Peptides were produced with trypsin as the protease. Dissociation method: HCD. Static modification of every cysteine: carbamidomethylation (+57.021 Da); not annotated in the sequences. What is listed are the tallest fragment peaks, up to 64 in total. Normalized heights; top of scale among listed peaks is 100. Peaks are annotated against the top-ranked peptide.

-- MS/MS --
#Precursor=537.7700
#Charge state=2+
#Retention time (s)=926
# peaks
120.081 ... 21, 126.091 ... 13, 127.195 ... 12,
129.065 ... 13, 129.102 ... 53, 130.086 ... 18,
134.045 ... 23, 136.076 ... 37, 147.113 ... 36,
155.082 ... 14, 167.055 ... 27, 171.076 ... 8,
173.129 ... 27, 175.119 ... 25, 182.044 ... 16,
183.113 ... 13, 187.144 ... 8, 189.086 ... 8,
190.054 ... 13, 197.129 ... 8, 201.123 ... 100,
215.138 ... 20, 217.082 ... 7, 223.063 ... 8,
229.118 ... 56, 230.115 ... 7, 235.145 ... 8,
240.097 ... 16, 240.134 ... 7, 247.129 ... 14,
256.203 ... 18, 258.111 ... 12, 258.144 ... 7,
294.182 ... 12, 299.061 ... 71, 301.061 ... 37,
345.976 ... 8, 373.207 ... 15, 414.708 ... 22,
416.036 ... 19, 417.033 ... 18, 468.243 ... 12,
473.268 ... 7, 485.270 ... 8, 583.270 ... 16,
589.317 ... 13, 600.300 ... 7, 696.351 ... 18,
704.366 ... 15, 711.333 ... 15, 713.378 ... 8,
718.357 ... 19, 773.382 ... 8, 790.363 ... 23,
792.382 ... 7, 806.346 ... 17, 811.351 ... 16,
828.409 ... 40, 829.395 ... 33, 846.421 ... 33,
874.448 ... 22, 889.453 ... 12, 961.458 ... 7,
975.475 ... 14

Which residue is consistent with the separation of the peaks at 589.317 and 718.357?
The residue matching the gap of 129.040 is glutamate (E), residue mass 129.043.

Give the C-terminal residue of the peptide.
It is aspartate (D).

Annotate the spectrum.
134.045 [y1 +D] | 247.129 [y2 +L] | 589.317 [y5 +KVD] | 718.357 [y6 +E] | 846.421 [y7 +Q] | 229.118 [b2 +VE] | 713.378 [b6] | 828.409 [b7 +D] | 414.708 [b7 2+] | 829.395 [y7-NH3] | 696.351 [b6-NH3] | 201.123 [a2] | 485.270 [internal QEKV]

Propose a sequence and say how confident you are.
VEQEKVDLD [firm, 99%]

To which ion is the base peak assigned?
What appears at m/z 201.123 is a2, namely the first 2 residues (VE), charge 1+, minus CO.

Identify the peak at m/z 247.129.
mz=247.129; ion=y2; description=the last 2 residues (LD), charge 1+

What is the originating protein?
Rootletin (CROCC, A0A2B4S4W2), residues 825 to 833.